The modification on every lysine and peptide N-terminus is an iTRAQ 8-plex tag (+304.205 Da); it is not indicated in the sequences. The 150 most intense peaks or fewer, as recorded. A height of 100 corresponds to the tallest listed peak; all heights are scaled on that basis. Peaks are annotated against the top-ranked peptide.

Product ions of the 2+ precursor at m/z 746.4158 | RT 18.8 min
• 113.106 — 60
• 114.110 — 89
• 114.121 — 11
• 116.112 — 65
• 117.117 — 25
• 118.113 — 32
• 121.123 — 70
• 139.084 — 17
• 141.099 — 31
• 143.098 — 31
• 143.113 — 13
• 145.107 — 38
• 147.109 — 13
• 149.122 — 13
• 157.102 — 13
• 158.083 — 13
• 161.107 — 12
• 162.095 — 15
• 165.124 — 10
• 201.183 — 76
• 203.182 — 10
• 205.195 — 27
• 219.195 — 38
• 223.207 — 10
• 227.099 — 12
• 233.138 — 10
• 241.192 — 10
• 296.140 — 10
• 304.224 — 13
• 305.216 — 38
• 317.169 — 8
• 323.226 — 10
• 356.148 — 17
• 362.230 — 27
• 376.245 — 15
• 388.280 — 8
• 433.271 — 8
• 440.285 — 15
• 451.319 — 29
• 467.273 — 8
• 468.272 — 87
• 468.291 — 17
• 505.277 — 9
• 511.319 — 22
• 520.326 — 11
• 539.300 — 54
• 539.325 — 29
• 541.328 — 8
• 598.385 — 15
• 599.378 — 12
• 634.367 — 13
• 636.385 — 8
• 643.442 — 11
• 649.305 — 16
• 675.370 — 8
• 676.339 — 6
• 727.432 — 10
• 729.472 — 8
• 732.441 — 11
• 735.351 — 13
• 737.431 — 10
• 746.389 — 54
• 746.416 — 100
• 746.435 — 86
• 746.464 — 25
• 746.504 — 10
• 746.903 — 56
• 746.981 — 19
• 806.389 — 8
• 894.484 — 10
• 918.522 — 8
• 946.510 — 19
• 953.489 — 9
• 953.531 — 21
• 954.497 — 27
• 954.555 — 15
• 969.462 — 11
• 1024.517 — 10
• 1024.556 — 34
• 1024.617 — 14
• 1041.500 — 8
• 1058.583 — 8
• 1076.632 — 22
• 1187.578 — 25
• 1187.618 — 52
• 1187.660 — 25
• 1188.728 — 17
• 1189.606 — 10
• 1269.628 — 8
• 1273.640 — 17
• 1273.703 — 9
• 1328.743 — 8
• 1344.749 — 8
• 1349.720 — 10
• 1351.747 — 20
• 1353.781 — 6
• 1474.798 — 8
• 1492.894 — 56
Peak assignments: 451.319: y1+ +K, 598.385: y2+ +F, 727.432: y3+ +E, 953.531: y5+ +PE, 1024.556: y6+ +A, 468.272: b1+ +Y, 539.325: b2+ +A, 636.385: b3+ +P, 894.484: b5+ +EE, 1041.500: b6+ +F, 440.285: a1+, 511.319: a2+, 737.431: prec-H2O++, 746.416: prec++, 305.216: tag ion, 113.106: tag reporter, 114.110: tag reporter, 114.121: tag reporter, 116.112: tag reporter, 117.117: tag reporter, 118.113: tag reporter, 121.123: tag reporter, 599.378: y2+ isotope
Putative peptide: YAPEEFK (confident, 99%)
Modifications: only the fixed ones | Formula: C56[13C]14H106N14[15N]2O19 | Mass error: -4.0 ppm | Share of listed intensity explained: 36% | Cleavages seen: 6 of 6 | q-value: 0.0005 | Measured neutral mass: 1490.817 Da | Residues the ladder does not order: none

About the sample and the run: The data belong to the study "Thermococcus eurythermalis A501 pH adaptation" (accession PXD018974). Species sampled: Thermococcus eurythermalis. The sample: strain: A501; material: cells; medium: Thermococcales rich medium; time: mid-exponential phase; mixed conditions: pH 4, pH 7 (control), pH 9; genome: CP008887-CP008888. Protease used: trypsin. Instrument for these spectra: TripleTOF 5600.